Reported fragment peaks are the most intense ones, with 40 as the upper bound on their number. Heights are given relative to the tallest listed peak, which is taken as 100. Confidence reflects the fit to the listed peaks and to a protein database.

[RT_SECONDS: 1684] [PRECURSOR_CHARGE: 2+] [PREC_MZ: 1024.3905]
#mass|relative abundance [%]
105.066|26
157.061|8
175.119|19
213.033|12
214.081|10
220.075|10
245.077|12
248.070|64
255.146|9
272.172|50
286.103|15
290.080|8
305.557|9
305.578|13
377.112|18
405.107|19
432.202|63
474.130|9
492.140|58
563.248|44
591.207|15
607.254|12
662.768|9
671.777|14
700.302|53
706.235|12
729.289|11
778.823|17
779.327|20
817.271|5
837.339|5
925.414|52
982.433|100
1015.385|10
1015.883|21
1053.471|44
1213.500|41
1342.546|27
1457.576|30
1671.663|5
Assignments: y8 982.433, b2 248.070, y3 432.202, b4 492.140, y5 700.302, y7 925.414, y2 272.172, y9 1053.471, y4 563.248, y10 1213.500, y12 1457.576, y11 1342.546, parent-NH3++ 1015.883, y13++ isotope 779.327, internal-C(+57.02)ED 405.107, y1 175.119, b3 377.112, y13++ 778.823, b5 591.207, y11++ 671.777, y10++ 607.254, b6 706.235, internal-ED 245.077, y12++ 729.289, parent-H2O++ 1015.385, a2 220.075, y2-NH3 255.146, y11-H2O++ 662.768, b4-H2O 474.130, internal-C(+57.02)E 290.080, y14 1671.663, b7-H2O 817.271
Putative IDs:
* SC(+57.02)EDVDEC(+57.02)AGPQHMC(+57.02)PR [0.99]
Mods: carbamidomethylation on C2, carbamidomethylation on C8 and carbamidomethylation on C15; Molecular formula: C78H122N26O31S4; Calculated monoisotopic mass: 2046.7652 Da; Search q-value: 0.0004; Organism: Mus musculus; Neutral mass: 2046.766 Da; Residues whose order the peaks leave open: S1-C2, P11-Q12

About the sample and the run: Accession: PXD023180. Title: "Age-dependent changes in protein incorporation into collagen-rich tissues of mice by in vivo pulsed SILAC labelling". Derived from Mus musculus. Bone/cartilage: DTT/IAA, 4 M GuHCl, trypsin; plasma and cryomilled skin: urea/SDS extraction, methanol/chloroform precipitation, trypsin; C18 SPE. Nano-LC (50 cm EASY-Spray, 60 min gradient) on Orbitrap Fusion Lumos or Q Exactive HF. Enzyme used for proteolysis: trypsin. Fragmentation was carried out by HCD.